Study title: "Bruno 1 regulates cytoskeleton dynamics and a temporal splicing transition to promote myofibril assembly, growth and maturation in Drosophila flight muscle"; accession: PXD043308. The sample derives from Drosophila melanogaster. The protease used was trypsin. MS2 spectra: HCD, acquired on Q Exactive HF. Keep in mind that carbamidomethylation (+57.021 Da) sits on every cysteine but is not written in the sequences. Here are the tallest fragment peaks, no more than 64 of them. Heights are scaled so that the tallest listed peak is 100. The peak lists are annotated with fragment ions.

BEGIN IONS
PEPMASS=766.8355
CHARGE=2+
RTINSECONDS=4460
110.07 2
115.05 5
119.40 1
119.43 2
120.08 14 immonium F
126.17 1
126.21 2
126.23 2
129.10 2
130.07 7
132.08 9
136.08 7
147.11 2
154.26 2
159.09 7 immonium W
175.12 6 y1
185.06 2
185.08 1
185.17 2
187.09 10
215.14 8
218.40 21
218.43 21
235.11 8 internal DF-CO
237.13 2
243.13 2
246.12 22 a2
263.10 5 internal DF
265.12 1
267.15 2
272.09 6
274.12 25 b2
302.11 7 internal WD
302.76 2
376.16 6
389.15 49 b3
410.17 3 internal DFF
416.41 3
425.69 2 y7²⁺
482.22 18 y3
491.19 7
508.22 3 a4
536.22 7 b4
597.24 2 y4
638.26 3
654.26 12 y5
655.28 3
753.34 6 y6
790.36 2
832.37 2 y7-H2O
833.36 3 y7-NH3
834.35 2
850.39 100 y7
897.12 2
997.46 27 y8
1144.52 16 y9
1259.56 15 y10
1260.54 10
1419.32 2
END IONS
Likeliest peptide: SWDFFPVGDCFR
Estimated probability: 0.99
Monoisotopic mass: 1531.6554 Da; Error: +0.7 ppm; Explained intensity: 69%; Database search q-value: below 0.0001; Measured neutral mass: 1531.656 Da; Order not shown by the fragments: S1-W2, C10-F11